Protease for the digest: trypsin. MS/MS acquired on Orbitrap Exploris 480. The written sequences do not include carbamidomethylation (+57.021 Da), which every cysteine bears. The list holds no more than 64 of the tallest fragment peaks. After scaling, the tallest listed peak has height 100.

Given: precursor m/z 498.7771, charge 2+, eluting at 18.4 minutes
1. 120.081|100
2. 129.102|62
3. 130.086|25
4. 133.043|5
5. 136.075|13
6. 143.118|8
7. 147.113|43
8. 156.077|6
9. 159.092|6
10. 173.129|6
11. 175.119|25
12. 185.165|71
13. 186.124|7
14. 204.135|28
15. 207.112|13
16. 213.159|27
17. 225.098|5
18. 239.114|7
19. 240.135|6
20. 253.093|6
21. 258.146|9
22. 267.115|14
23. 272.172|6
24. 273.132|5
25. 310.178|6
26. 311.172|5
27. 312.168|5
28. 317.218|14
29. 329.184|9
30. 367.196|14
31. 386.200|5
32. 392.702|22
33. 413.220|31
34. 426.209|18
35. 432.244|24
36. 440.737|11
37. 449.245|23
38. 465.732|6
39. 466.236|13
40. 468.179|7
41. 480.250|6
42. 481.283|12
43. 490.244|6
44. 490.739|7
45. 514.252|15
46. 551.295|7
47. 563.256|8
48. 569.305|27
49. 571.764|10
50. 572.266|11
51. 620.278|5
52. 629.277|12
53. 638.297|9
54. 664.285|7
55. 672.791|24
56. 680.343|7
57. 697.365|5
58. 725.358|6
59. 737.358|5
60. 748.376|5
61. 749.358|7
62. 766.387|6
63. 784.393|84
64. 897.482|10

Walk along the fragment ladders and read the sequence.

The precursor at m/z 498.7771, charge 2+, has a neutral mass of 995.540 Da.

y series, C-terminal end first, starting from the mass of water plus a proton (19.018):
y1 147.113: +128.095 = K
y3 317.218: +170.105 = a gap that may be A + V, or G + L/I (this step gives no order)
y4 432.244: +115.026 = D
y5 569.305: +137.061 = H
y6 697.365: +128.060 = Q
y7 784.393: +87.028 = S
y8 897.482: +113.089 = L/I
Last y ion to whole peptide (MH+): 99.06 = V

b series from the N-terminal end, starting value H+ (1.007):
b2 213.159: +212.152 = a gap that may be L/I + V (this step gives no order)
b(n) 680.343: +467.184 = a gap (residues unknown)
b(n) 737.358: +57.015 = G
Gap from the last b ion to MH+ - H2O: 241.18 = a gap that may be K + L/I (this step gives no order)

The complement of y 147.113 lies 113.08 from b 737.358: L/I

The spectrum matches VLSQHDGLK, whose calculated mass is 995.540 Da. The steps do not tell L from I, so the letters chosen there are not shown by the ladders.

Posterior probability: 0.99
Peak identities:
129.102 → y1-H2O
130.086 → y1-NH3
147.113 → y1
185.165 → a2
213.159 → b2
225.098 → internal HD-CO
253.093 → internal HD
311.172 → internal LSQ-H2O
317.218 → y3
329.184 → internal LSQ
392.702 → y7++
432.244 → y4
449.245 → y8++
551.295 → y5-H2O
569.305 → y5
680.343 → b6
697.365 → y6
737.358 → b7
766.387 → y7-H2O
784.393 → y7
897.482 → y8